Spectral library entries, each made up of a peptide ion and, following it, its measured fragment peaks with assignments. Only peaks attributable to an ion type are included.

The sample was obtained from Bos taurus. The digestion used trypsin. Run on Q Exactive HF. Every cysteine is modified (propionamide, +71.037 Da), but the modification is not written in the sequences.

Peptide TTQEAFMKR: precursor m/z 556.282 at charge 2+
84.081	32	immonium K-NH3
101.071	53	immonium Q
175.107	32	a2
175.121	37	y1
203.102	40	b2
446.228	70	y7-H2O++
446.723	100	y7-NH3++
455.226	26	y7++
505.756	56	y8++
581.323	39	y4
652.362	70	y5
781.402	88	y6
909.455	46	y7
Posterior probability: 0.99